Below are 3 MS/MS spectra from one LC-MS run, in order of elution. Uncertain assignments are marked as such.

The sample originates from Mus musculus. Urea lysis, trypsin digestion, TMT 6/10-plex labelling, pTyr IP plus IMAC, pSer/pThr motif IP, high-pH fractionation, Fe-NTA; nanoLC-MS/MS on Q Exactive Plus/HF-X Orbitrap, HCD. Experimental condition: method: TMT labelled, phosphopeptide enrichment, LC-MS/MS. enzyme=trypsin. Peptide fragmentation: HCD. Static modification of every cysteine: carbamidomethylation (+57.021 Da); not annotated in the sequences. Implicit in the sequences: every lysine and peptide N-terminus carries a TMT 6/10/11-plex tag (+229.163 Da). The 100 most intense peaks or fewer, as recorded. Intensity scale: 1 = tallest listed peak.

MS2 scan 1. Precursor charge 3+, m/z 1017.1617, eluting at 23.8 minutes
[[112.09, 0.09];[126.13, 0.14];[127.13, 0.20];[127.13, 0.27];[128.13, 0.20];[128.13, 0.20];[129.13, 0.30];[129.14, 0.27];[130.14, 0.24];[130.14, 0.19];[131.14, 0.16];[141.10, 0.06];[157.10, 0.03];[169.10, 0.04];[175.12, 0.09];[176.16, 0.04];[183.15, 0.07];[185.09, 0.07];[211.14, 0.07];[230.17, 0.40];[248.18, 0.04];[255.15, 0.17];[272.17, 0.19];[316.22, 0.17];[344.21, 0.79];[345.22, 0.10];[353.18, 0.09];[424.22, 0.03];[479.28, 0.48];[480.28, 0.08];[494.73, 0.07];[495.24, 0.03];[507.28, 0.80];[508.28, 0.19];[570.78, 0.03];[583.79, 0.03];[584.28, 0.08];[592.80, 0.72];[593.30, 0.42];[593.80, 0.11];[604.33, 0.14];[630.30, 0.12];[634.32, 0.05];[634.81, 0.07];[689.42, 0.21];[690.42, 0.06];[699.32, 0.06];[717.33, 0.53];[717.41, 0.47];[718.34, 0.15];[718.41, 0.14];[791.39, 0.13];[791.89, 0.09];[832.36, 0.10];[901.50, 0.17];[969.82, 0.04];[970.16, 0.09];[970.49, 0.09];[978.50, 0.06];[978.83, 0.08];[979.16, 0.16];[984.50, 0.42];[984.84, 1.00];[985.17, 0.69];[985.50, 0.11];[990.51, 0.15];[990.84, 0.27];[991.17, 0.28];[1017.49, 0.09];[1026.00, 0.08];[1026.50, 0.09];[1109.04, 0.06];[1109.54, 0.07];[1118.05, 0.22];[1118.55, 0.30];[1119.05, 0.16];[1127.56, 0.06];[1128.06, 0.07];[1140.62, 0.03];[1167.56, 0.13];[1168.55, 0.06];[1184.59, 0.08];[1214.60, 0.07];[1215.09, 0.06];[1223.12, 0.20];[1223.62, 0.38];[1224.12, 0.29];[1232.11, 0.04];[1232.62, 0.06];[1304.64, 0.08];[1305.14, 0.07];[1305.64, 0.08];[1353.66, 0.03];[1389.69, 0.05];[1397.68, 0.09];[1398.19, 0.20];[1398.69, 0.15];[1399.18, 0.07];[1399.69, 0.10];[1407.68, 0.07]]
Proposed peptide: NYPLPSPAATEGGSLT[Phospho]PVRDSPCTPR - 0.95
Fragment assignments: imm R-17 112.09, tag reporter 126.13, tag reporter 127.13, tag reporter 127.13, tag reporter 128.13, tag reporter 128.13, tag reporter 129.13, tag reporter 129.14, tag reporter 130.14, tag reporter 130.14, tag reporter 131.14, PA-28 internal 141.10, PS-28 internal 157.10, PA internal 169.10, y1 175.12, PL-28 internal 183.15, PS internal 185.09, PL internal 211.14, whole tag 230.17, y2-17 255.15, y2 272.17, a1 316.22, b1 344.21, b1 iso1 345.22, PSPA internal 353.18, PSPAA internal 424.22, a2 479.28, a2 iso1 480.28, y8(2+) 494.73, y8(2+) iso1 495.24, b2 507.28, b2 iso1 508.28, y10-18(2+) 583.79, y10-17(2+) 584.28, y10(2+) 592.80, y10(2+) iso1 593.30, y10(2+) iso2 593.80, b3 604.33, y5 630.30, y11-98(2+) 634.32, y11-98(2+) iso1 634.81, a4 689.42, a4 iso1 690.42, y6-18 699.32, y6 717.33, b4 717.41, y6 iso1 718.34, b4 iso1 718.41, y15-98(2+) 791.39, y15-98(2+) iso1 791.89, y7 832.36, b6 901.50, precursor-98(3+) 984.50, precursor-98(3+) iso1 984.84, precursor-98(3+) iso2 985.17, precursor-98(3+) iso3 985.50, y20-98(2+) 1026.00, y20-98(2+) iso1 1026.50, y22-98(2+) 1118.05, y22-98(2+) iso1 1118.55, y22-98(2+) iso2 1119.05, b9 1140.62, y10-17 1167.56, y10-17 iso1 1168.55, y10 1184.59, y24-98(2+) 1223.12, y24-98(2+) iso1 1223.62, y24-98(2+) iso2 1224.12, y25-98(2+) 1304.64, y25-98(2+) iso1 1305.14, y25-98(2+) iso2 1305.64

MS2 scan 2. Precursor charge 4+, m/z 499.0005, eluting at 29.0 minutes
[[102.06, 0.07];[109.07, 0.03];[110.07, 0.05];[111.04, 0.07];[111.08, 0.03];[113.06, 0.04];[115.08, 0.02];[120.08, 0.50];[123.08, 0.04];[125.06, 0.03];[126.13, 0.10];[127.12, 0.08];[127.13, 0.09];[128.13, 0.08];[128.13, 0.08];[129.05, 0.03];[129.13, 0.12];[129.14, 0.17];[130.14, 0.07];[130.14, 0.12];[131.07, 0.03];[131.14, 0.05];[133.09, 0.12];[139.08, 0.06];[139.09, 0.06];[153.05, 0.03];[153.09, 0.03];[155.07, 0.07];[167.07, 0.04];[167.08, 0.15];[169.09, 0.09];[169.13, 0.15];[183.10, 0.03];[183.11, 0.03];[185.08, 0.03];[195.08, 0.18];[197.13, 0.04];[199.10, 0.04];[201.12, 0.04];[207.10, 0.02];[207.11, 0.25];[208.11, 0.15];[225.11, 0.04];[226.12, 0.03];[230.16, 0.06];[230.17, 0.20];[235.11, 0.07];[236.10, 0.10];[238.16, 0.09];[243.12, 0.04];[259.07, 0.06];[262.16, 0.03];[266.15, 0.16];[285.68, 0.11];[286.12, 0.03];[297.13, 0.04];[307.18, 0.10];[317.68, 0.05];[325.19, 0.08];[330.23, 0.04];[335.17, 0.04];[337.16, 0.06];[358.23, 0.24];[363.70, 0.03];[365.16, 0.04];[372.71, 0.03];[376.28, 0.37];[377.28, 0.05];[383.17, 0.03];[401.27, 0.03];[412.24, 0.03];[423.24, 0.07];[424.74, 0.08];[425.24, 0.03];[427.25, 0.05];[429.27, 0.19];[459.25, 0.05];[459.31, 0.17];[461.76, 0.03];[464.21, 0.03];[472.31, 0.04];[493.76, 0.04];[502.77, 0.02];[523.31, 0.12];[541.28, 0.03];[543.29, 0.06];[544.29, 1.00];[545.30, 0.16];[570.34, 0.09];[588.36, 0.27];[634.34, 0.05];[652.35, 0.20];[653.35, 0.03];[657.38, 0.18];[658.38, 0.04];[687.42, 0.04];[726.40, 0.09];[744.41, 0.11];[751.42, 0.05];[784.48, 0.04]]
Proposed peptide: QADLSFSS[Phospho]PVEM[Oxidation]K - 0.95
Fragment assignments: imm E 102.06, imm F 120.08, tag reporter 126.13, tag reporter 127.12, tag reporter 127.13, tag reporter 128.13, tag reporter 128.13, tag reporter 129.13, tag reporter 129.14, tag reporter 130.14, tag reporter 130.14, tag reporter 131.14, PV-28 internal 169.13, LS-18 internal 183.11, PV internal 197.13, LS internal 201.12, SF-28 internal 207.11, y2-64(2+) 230.16, whole tag 230.17, SF internal 235.11, y2(2+) 262.16, y3-18(2+) 317.68, a1 330.23, b1 358.23, y1 376.28, y1 iso1 377.28, a2 401.27, b2-17 412.24, y5(2+) 424.74, y5(2+) iso1 425.24, b2 429.27, y6-98(2+) 459.25, y2-64 459.31, y7-98(2+) 502.77, y2 523.31, b3 544.29, b3 iso1 545.30, y3-64 588.36, y3-18 634.34, y3 652.35, y3 iso1 653.35, b4 657.38, b4 iso1 658.38, y4-64 687.42, b5-18 726.40, b5 744.41, y4 751.42, y5-64 784.48

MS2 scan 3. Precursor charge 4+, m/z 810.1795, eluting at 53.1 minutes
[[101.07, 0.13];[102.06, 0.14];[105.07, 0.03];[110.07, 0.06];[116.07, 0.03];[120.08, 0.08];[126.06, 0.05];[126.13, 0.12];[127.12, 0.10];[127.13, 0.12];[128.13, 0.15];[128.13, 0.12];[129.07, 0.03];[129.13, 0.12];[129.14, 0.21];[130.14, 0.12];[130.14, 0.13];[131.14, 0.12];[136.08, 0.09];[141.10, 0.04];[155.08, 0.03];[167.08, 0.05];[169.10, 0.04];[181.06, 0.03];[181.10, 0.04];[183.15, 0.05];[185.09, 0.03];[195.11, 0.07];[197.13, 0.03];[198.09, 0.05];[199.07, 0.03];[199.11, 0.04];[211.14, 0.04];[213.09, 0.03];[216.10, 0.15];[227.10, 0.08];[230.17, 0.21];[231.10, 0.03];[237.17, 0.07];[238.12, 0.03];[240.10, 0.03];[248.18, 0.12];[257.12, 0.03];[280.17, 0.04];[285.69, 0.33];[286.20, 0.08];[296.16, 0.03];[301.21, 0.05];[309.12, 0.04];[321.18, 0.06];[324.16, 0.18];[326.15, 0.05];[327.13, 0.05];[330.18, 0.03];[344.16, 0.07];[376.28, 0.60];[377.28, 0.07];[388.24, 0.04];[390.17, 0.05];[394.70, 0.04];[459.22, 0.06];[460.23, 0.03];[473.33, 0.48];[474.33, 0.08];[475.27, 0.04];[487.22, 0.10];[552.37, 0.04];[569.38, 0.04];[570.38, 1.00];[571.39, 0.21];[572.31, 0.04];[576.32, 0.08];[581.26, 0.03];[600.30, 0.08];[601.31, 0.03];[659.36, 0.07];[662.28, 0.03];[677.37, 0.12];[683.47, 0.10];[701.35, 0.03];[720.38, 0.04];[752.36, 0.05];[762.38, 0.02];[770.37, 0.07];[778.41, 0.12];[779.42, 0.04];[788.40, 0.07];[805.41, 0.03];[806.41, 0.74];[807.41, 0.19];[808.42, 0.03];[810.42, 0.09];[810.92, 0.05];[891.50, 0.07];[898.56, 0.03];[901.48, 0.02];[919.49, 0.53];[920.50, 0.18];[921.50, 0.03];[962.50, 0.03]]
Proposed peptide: ASSTTELPPEYLTS[Phospho]PLSQQSQLPPK - 0.55 or ASSTTELPPEYLTSPLS[Phospho]QQSQLPPK - 0.15 or ASSTTELPPEYLT[Phospho]SPLSQQSQLPPK - 0.10 or ASSTTELPPEY[Phospho]LTSPLSQQSQLPPK - 0.10
The peaks do not settle the modification site.
Fragment assignments for the first candidate: imm Q 101.07, imm E 102.06, tag reporter 126.13, tag reporter 127.12, tag reporter 127.13, tag reporter 128.13, tag reporter 128.13, tag reporter 129.13, tag reporter 129.14, tag reporter 130.14, tag reporter 130.14, tag reporter 131.14, imm Y 136.08, LP-28 internal 183.15, PP internal 195.11, SQ-18 internal 198.09, PE-28 internal 199.11, LP internal 211.14, TE-18 internal 213.09, SQ internal 216.10, PE internal 227.10, whole tag 230.17, TE internal 231.10, y2(2+) 237.17, QQ internal 257.12, y3(2+) 285.69, y3(2+) iso1 286.20, b1 301.21, PPE internal 324.16, SQQ-18 internal 326.15, SQQ internal 344.16, y1 376.28, y1 iso1 377.28, b2 388.24, PEY internal 390.17, y2 473.33, y2 iso1 474.33, b3 475.27, PPEY internal 487.22, y3-18 552.37, y3 570.38, y3 iso1 571.39, b4 576.32, PPEYL internal 600.30, PPEYL internal iso1 601.31, b5-18 659.36, b5 677.37, y4 683.47, PPEYLT internal 701.35, a6 778.41, a6 iso1 779.42, b6-18 788.40, b6 806.41, b6 iso1 807.41, b6 iso2 808.42, a7 891.50, y6 898.56, b7-18 901.48, b7 919.49, b7 iso1 920.50, b7 iso2 921.50